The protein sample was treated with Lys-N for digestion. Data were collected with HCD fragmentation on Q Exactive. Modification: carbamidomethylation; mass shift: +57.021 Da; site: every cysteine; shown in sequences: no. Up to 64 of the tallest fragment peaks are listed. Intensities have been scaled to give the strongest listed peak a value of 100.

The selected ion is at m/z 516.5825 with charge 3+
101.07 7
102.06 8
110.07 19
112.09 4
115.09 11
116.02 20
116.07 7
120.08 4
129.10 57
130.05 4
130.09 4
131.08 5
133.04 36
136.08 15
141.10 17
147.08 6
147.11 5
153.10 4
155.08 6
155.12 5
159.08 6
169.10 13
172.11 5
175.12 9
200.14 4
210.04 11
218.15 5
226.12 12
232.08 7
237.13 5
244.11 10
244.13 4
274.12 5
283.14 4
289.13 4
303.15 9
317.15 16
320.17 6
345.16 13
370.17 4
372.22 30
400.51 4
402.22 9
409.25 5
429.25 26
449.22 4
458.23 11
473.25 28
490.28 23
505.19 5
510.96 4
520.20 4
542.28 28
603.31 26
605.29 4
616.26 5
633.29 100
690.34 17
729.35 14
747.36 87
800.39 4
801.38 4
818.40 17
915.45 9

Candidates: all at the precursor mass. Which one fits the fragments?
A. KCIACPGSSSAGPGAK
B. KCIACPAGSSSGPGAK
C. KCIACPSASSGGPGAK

B. The b and y ions that match come to 13 for A, 17 for B and 13 for C.

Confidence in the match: 99%
Assignments: 129.10 (y1-H2O), 130.09 (y1-NH3), 133.04 (Imm-C(cam)), 141.10 (internal-PA-CO), 147.11 (y1), 155.08 (internal-GP), 169.10 (internal-PA), 200.14 (y2-H2O), 218.15 (y2), 226.12 (internal-PAG), 232.08 (internal-AC), 237.13 (b4++), 274.12 (internal-CI), 283.14 (internal-GPGA), 289.13 (b2), 317.15 (b5++), 345.16 (internal-CIA), 372.22 (y4), 402.22 (b3), 429.25 (y5), 449.22 (y11-H2O++), 458.23 (y11++), 473.25 (b4), 505.19 (internal-CIAC), 603.31 (y7), 605.29 (a5), 616.26 (b5-NH3), 633.29 (b5), 690.34 (y8), 729.35 (y9-H2O), 747.36 (y9), 800.39 (y10-H2O), 801.38 (b7), 818.40 (y10), 915.45 (y11)